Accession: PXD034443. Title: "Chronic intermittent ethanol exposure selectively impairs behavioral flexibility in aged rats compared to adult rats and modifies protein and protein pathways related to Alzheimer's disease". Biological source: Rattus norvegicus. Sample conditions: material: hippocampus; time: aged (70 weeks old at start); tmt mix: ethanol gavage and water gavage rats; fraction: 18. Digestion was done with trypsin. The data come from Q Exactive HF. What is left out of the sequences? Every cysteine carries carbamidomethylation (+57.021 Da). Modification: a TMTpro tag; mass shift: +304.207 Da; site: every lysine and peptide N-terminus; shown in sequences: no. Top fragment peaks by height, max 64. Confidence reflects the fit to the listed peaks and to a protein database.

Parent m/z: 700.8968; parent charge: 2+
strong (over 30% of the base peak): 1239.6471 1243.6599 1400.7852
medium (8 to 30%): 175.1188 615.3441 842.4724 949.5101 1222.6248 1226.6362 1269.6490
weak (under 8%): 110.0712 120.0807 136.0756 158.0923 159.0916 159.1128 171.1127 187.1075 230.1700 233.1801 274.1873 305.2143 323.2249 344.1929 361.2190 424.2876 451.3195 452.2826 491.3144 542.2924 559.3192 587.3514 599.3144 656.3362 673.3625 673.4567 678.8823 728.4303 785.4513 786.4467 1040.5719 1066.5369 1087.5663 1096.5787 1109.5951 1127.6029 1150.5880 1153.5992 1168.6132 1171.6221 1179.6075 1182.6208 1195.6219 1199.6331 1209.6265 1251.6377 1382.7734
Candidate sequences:
  FYLGGPTSVR: 0.99
Modifications: only the fixed ones
Theoretical neutral mass: 1399.7784 Da
Matched intensity: 39%
Cleavages seen: 8 of 9
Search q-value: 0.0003
Source protein: Sorting and assembly machinery component 50 homolog (Samm50, Q6AXV4)
Protein positions: 337-346
Protein's organism: Rattus norvegicus
Measured neutral mass: 1399.779 Da
Peak identities:
120.0807: imm(F)
136.0756: imm(Y)
158.0923: y(1)-17
175.1188: y(1)
274.1873: y(2)
305.2143: intact tag
344.1929: y(3)-17
361.2190: y(3)
424.2876: a(1)
452.2826: b(1)
542.2924: y(5)-17
559.3192: y(5)
587.3514: a(2)
599.3144: y(6)-17
615.3441: b(2)
656.3362: y(7)-17
673.3625: y(7)
728.4303: b(3)
785.4513: b(4)
786.4467: y(8)
842.4724: b(5)
949.5101: y(9)
1040.5719: b(7)
1109.5951: b(8)-18
1127.6029: b(8)
1400.7852: precursor